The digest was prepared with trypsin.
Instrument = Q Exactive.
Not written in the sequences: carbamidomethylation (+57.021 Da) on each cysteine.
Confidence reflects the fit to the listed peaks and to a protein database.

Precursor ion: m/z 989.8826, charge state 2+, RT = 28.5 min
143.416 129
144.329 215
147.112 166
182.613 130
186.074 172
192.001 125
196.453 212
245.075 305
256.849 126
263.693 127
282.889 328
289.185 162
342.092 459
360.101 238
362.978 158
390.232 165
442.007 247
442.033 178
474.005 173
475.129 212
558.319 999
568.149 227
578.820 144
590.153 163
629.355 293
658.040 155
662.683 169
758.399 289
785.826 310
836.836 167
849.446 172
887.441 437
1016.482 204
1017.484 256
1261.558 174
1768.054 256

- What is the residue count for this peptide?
  Residues: 18.

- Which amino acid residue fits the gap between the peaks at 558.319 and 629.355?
  For a gap of 71.036, the match is alanine (A), with residue mass 71.037.

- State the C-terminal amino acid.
  Lysine [K].

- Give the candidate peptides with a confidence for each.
  EDDEDDDEEEEAPATAAK
How sure: confident
Other possibilities: none found

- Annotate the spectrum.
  [(147.112, "y1"), (245.075, "b2"), (289.185, "y3"), (342.092, "b3-H2O"), (360.101, "b3"), (390.232, "y4"), (475.129, "internal DDED"), (558.319, "y6"), (629.355, "y7"), (758.399, "y8"), (887.441, "y9"), (1016.482, "y10"), (1017.484, "y10 M+1")]

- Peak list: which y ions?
  y1, y3, y4, y6, y7, y8, y9 and y10.

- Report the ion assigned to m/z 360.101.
  The ion at m/z 360.101 is b3, corresponding to the first 3 residues (EDD), charge 1+.